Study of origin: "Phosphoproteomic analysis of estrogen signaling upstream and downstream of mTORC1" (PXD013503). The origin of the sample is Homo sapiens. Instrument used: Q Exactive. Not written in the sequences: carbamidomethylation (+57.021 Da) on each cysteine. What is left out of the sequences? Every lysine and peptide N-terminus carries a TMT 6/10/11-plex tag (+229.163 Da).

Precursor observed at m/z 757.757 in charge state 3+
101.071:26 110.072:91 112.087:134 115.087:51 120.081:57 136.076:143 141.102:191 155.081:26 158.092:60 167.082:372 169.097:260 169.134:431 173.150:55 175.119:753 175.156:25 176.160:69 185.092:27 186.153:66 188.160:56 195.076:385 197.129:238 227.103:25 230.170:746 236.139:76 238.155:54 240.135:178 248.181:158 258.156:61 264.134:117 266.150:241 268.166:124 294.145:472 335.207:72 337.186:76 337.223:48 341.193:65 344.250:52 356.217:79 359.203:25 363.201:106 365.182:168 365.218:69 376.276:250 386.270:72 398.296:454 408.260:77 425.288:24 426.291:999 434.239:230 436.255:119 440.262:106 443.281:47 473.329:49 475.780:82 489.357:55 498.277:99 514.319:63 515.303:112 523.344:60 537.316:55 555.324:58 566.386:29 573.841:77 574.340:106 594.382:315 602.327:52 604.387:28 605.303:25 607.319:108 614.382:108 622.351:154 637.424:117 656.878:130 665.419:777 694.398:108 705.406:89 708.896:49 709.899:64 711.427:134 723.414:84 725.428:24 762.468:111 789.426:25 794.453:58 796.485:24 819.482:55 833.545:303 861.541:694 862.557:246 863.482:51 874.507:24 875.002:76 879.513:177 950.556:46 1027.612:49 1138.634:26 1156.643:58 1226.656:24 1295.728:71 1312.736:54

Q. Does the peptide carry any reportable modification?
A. Yes - phosphorylation on S9.

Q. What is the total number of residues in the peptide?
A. Its length is 20 residues.

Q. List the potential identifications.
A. {"PVPAAPVPS[Phospho]PVAPAPVPSRR": "high"}

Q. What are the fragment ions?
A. y1 at 175.119 | y4 at 515.303 | y4 2+ at 258.156 | y6 at 711.427 | y6 2+ at 356.217 | y8 at 879.513 | y8 2+ at 440.262 | y9 at 950.556 | y9 2+ at 475.780 | y11 2+ at 573.841 | b2 at 426.291 | b3 at 523.344 | b4 at 594.382 | b5 at 665.419 | b6 at 762.468 | b7 at 861.541 | y1-NH3 at 158.092 | y4-NH3 at 498.277 | y6-NH3 at 694.398 | y13-H3PO4 2+ at 656.878 | y18-H3PO4 2+ at 874.507 | b9-H3PO4 at 1027.612 | a2 at 398.296 | a4 at 566.386 | a5 at 637.424 | a7 at 833.545 | int(PAA) at 240.135 | int(PAP) at 266.150 | int(VPA) at 268.166 | int(PAAP) at 337.186 | int(PSR) at 341.193 | int(APVP) at 365.218 | int(PAAPV) at 436.255 | int(PVPSR) at 537.316 | immonium R-NH3 at 112.087 | intact tag at 230.170 | y11 2+ iso1 at 574.340 | b7 iso1 at 862.557

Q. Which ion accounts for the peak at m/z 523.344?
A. The peak at m/z 523.344 is the ion b3, which here means the first 3 residues (PVP), charge 1+.

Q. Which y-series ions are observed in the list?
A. y1, y4, y6, y8, y9 and y11.

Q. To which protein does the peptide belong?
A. Jupiter microtubule associated homolog 1 (JPT1, Q9UK76), residues 123 to 142.

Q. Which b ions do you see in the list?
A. b2, b3, b4, b5, b6 and b7.